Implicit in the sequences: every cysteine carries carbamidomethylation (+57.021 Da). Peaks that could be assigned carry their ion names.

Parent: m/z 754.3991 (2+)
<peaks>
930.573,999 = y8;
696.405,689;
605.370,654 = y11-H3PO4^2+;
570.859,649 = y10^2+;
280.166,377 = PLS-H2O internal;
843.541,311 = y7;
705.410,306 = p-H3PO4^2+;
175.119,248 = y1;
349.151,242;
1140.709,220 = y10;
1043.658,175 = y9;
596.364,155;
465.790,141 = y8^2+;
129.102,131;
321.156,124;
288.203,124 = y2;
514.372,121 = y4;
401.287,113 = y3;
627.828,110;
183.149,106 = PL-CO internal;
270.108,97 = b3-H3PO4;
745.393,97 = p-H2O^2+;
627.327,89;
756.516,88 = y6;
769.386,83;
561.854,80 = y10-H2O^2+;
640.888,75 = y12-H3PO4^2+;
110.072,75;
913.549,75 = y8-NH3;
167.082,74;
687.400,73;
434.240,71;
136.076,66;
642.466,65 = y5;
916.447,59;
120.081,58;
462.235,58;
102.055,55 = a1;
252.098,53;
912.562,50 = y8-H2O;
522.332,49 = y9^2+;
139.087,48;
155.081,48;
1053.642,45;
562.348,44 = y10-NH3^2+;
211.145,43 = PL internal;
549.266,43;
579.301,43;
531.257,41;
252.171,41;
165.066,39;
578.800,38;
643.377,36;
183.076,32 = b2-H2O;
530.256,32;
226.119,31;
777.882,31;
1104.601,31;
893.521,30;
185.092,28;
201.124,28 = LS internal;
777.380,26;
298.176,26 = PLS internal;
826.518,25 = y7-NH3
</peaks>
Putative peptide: EAS[Phospho]PLSSNKLILR
Chance of being right: 99%
Elemental formula: C62H111N18O23P
Error: +1.9 ppm
Source protein: Zinc finger protein 711 (ZNF711, Q9Y462)
Location: 457-469

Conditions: Source species: Homo sapiens. Experimental condition: material: cultured cells (cell line). Measurements were performed with Q Exactive HF as the instrument.